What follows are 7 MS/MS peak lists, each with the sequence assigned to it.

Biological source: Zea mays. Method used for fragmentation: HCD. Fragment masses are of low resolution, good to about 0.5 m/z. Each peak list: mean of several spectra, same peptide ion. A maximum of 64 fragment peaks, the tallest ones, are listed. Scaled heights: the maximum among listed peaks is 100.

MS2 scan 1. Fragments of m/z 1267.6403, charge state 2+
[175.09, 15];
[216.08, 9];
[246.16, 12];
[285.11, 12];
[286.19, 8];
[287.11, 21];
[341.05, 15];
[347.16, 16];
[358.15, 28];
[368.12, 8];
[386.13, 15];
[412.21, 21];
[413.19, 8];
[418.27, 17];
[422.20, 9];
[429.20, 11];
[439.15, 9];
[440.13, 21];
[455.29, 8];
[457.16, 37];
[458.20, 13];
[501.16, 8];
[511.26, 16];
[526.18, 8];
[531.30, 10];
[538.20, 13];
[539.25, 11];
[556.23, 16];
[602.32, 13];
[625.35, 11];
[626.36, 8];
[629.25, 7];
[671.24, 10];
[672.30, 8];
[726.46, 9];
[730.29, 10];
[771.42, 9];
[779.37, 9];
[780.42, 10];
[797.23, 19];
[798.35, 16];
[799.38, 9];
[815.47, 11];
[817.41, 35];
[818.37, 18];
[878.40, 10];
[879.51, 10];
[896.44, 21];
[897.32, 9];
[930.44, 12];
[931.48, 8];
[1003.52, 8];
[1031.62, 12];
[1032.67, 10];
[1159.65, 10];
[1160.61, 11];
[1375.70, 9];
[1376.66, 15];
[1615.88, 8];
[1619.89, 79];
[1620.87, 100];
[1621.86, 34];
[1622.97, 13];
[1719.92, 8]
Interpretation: VATNAVDGSVPFSEQ[Deamidated]TISQALATAR, strong, 95%
Annotation:
y15+ 1620.87
b5+ 457.16
y8+ 817.41
y15+ isotope 1621.86
a4+ 358.15
b5-NH3+ 440.13
b10-H2O+ 896.44
y8+ isotope 818.37
y4+ 418.27
b6+ 556.23
y3+ 347.16
y1+ 175.09
b4+ 386.13
y13+ 1376.66
y6+ 602.32
b6-H2O+ 538.20
b5+ isotope 458.20
y2+ 246.16
y10+ 1031.62
y9+ 930.44
y11+ 1160.61
b9+ 815.47
a5+ 429.20
y7+ 730.29
b7+ 671.24
y5+ 531.30
b5-H2O+ 439.15
y16+ 1719.92
b4-H2O+ 368.12
y9+ isotope 931.48

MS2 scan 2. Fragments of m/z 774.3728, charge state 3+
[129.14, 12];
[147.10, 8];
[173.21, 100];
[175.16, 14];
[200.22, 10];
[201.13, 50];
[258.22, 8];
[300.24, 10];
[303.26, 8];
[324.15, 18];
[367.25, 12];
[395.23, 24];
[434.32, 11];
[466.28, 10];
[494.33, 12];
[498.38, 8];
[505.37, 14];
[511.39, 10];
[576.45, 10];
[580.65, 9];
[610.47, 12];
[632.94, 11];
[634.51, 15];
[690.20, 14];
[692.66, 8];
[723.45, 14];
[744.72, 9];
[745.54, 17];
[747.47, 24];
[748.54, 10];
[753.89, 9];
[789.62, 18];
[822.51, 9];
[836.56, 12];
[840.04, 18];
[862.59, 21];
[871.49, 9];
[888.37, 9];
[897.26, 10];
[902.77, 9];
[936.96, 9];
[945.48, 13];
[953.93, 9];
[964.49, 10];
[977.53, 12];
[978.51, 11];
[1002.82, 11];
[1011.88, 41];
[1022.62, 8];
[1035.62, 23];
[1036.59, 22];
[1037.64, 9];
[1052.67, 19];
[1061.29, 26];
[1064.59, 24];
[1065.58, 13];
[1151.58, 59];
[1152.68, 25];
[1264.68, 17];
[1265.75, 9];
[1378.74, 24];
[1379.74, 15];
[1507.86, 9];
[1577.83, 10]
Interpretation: SLVDNNTAQNLSSDDIEAMKR, very strong, 99%
Annotation:
a2+ 173.21
y10+ 1151.58
b2+ 201.13
y18++ 1011.88
y19++ 1061.29
y10+ isotope 1152.68
y9+ 1064.59
y12+ 1378.74
y6+ 747.47
y7+ 862.59
y15++ 840.04
y14++ 789.62
y11+ 1264.68
y12+ isotope 1379.74
y5+ 634.51
y1+ 175.16
y4+ 505.37
y12++ 690.20
y9+ isotope 1065.58
y8+ 977.53
y11++ 632.94
y3+ 434.32
b3+ 300.24
y14+ 1577.83
y10++ 576.45
b5-H2O+ 511.39
y16++ 897.26
y6+ isotope 748.54
y13++ 753.89
y17++ 953.93
y11+ isotope 1265.75
y2+ 303.26

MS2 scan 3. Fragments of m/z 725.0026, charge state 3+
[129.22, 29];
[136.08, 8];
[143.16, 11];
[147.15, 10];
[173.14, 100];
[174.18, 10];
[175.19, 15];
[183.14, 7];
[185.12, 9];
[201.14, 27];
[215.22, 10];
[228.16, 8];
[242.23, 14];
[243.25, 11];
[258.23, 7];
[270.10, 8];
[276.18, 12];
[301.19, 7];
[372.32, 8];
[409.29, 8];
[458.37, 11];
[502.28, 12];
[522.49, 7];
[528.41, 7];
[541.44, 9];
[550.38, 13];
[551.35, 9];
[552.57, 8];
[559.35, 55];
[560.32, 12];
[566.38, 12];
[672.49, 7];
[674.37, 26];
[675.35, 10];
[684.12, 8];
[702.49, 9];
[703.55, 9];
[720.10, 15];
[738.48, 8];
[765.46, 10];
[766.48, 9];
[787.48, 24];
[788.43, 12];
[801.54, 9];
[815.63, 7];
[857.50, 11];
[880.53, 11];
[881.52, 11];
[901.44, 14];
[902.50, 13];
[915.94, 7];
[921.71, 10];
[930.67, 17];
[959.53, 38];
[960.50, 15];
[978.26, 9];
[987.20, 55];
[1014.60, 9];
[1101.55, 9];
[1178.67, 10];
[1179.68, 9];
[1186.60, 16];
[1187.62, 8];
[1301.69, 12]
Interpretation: SILEEYHDNIGDLDGPEEK, very strong, 99%
Annotation:
a2+ 173.14
y5+ 559.35
y17++ 987.20
y9+ 959.53
y1-H2O+ 129.22
b2+ 201.14
y6+ 674.37
y7+ 787.48
y16++ 930.67
y11+ 1186.60
y13++ 720.10
y9+ isotope 960.50
y8+ 902.50
y4+ 502.28
y7+ isotope 788.43
y5+ isotope 560.32
y12+ 1301.69
y2+ 276.18
y1+ 147.15
y6+ isotope 675.35
y14++ 801.54
b9+ 1101.55
imm(Y) 136.08
y11+ isotope 1187.62
y2-H2O+ 258.23
b2-H2O+ 183.14

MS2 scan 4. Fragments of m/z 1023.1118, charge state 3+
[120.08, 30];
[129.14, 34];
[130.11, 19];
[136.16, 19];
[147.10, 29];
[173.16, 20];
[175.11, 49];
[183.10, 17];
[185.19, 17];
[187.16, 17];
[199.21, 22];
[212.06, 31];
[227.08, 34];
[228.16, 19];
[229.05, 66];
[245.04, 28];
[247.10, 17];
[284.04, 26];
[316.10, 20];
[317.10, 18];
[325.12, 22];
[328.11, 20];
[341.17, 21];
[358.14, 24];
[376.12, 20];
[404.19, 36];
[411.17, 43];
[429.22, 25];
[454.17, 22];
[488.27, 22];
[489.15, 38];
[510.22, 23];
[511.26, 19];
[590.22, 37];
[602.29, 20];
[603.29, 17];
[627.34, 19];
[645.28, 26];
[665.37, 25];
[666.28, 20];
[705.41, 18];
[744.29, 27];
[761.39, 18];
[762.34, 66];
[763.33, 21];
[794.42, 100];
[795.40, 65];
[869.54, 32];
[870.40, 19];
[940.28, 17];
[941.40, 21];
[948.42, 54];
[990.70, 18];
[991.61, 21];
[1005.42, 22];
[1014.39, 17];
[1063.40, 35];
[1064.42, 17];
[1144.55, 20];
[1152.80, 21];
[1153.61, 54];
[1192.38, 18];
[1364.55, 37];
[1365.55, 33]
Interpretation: VEVTVSM[Oxidation]PN[Deamidated]LEGGPEFGDEDGEGDGESAVK, very strong, 99%
Annotation:
y8+ or b7+ 762.34
b2+ 229.05
y23++ or b22++ 1153.61
y10+ 948.42
b4-H2O+ 411.17
y6+ 590.22
y14+ 1364.55
y4+ 404.19
y11+ 1063.40
y1-H2O+ 129.14
y14+ isotope 1365.55
y17++ 869.54
imm(F) 120.08
y1+ 147.10
b7-H2O+ or y8-H2O+ 744.29
b4+ 429.22
b5-H2O+ 510.22
b3+ 328.11
b22-H2O++ or y23-H2O++ 1144.55
y7+ 705.41
y12+ 1192.38
y11+ isotope 1064.42

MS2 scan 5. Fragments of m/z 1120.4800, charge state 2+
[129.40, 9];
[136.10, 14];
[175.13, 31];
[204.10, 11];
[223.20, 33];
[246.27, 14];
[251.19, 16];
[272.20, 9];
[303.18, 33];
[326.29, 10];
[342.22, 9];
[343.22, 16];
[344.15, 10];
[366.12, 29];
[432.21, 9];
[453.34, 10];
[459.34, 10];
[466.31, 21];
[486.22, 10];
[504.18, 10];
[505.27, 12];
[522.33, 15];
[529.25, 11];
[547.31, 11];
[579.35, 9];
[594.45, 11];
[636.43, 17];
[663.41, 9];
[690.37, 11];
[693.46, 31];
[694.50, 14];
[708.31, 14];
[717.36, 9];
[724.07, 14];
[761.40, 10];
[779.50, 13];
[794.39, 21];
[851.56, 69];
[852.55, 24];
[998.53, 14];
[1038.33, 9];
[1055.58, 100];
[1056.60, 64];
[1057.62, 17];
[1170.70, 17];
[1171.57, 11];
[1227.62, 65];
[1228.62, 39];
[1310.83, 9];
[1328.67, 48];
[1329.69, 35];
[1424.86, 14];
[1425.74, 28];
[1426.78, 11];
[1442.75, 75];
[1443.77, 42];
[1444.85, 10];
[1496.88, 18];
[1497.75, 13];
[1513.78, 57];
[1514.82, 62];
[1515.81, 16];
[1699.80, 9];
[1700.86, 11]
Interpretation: SYDSSWAN[Deamidated]TGDGFGTGGLYGAR, very strong, 99%
Annotation:
y11+ 1055.58
y9+ 851.56
y13+ 1227.62
y11+ isotope 1056.60
y16+ 1514.82
y14+ 1328.67
y13+ isotope 1228.62
y14+ isotope 1329.69
a2+ 223.20
y3+ 303.18
y7+ 693.46
y1+ 175.13
b3+ 366.12
y15-H2O+ 1425.74
y9+ isotope 852.55
y4+ 466.31
y8+ 794.39
y6+ 636.43
y12+ 1170.70
b2+ 251.19
y16+ isotope 1515.81
b5-H2O+ 522.33
b6-H2O+ 708.31
imm(Y) 136.10
y7+ isotope 694.50
y2+ 246.27
y10+ 998.53
b7-H2O+ 779.50
y17+ 1700.86
y15-H2O+ isotope 1426.78
y12+ isotope 1171.57
b4+ 453.34
y5+ 579.35

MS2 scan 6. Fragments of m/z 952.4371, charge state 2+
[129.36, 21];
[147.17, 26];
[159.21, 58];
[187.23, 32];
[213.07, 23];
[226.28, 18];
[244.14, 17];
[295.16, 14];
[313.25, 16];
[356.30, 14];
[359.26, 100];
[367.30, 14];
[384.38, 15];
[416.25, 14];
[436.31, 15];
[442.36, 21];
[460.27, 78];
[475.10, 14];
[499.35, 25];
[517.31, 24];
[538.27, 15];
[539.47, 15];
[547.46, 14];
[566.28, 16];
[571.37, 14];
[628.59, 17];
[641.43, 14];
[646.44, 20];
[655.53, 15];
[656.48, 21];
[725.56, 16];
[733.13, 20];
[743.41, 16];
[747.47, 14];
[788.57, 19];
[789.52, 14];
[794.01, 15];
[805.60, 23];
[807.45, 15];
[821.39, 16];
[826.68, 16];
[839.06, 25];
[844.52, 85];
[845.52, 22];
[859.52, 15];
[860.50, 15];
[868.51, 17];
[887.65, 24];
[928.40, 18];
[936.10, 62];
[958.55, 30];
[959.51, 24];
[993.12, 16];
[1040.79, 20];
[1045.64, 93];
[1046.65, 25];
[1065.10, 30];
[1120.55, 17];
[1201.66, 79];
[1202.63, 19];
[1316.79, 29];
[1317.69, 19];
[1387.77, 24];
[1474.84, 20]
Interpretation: SVENSADGVSNPTWTPDK, very strong, 99%
Annotation:
y3+ 359.26
y9+ 1045.64
y7+ 844.52
y11+ 1201.66
y4+ 460.27
b2+ 187.23
y8+ 958.55
y12+ 1316.79
y1+ 147.17
y9+ isotope 1046.65
b5-H2O+ 499.35
b5+ 517.31
y13+ 1387.77
y7+ isotope 845.52
y4-H2O+ 442.36
y14+ 1474.84
y5+ 646.44
y12+ isotope 1317.69
y11+ isotope 1202.63
b10-H2O+ 928.40
b8-NH3+ 743.41
b9+ or y16++ 859.52
b6-NH3+ 571.37
y6+ 747.47

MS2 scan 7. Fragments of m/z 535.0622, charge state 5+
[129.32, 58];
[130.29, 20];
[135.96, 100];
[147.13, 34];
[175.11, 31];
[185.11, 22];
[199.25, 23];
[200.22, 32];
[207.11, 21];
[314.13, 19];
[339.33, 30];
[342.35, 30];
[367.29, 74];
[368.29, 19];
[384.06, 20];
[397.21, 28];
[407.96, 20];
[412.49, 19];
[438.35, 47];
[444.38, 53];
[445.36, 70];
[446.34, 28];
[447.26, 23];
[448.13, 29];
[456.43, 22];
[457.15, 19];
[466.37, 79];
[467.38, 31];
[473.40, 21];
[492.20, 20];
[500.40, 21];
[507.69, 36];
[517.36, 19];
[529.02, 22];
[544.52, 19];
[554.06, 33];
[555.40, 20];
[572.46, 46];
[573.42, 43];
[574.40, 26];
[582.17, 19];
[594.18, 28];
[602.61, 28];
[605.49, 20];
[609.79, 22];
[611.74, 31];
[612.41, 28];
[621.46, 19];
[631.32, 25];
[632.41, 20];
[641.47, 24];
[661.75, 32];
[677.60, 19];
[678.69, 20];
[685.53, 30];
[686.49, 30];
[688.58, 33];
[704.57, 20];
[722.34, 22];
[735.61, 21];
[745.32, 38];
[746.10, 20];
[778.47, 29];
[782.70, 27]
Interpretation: RPIVPNM[Oxidation]SFEYVDSEIHEDLHK, very strong, 99%
Annotation:
imm(Y) 135.96
b4+ 466.37
b3+ 367.29
a1+ or y1-H2O+ 129.32
y1+ 147.13
y11++ 661.75
b4+ isotope 467.38
a3+ or b6++ 339.33
y6+ 778.47
y3+ 397.21
y5+ 641.47
b8++ 456.43
b3+ isotope 368.29
b6+ 677.60